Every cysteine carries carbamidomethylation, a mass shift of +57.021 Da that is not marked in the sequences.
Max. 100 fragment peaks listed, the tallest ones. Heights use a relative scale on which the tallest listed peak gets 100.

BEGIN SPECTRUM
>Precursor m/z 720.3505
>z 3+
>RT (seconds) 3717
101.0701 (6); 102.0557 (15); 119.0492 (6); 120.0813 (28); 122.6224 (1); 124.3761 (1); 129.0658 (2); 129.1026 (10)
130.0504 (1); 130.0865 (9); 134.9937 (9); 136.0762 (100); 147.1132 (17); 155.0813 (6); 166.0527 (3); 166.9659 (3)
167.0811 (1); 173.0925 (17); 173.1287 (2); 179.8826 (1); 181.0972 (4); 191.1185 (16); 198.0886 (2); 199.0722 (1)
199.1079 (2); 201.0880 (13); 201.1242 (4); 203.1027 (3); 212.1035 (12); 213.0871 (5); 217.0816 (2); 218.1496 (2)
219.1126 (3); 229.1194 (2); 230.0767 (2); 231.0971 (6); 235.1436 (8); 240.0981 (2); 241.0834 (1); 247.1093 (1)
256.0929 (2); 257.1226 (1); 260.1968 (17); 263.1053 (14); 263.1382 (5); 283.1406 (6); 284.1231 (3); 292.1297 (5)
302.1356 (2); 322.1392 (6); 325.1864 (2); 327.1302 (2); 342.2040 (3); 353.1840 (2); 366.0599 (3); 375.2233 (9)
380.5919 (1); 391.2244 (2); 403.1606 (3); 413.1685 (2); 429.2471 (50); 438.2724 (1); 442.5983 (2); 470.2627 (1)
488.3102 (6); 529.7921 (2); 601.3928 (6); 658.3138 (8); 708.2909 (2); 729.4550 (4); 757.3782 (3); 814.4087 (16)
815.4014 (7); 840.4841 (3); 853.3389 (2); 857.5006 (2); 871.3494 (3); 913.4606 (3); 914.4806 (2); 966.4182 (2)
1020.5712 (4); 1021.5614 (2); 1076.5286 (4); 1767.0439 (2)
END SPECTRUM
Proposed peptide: AFDTDTGYIVYVGVNDPNAK
Posterior probability: 0.99
Elemental formula: C97H143N23O33
Theoretical neutral mass: 2158.0219 Da
Precursor error: +3.6 ppm
Matched intensity: 60%
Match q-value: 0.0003
From protein: Lipoprotein (HMPREF9195_00934, A0AA87NRF3)
Protein positions: 304-323
Order taken from the database: A1-F2, D3-G7, I9-V10, N15-D16, P17-N18
Annotation: imm. F 120.08; y1-H2O 129.10; y1-NH3 130.09; imm. Y 136.08; y1 147.11; a2 191.12; DT-H2O internal 199.07; y2-NH3 201.12; PN internal 212.10; DP internal 213.09; DT internal 217.08; y2 218.15; b2 219.11; ND internal 230.08; VY-CO internal 235.14; VY internal 263.14; PNA internal 283.14; TGY internal 322.14; NDP internal 327.13; y4 429.25; y6 658.31; b7 708.29; y7 757.38; y8 814.41; b8-H2O 853.34; b8 871.35; y9 913.46; b9-H2O 966.42; y10 1076.53

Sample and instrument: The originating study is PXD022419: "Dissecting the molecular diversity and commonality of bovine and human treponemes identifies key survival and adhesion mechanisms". Experimental condition: material: cell pellet. The peptides come from proteins digested with trypsin. Instrument used: Q Exactive.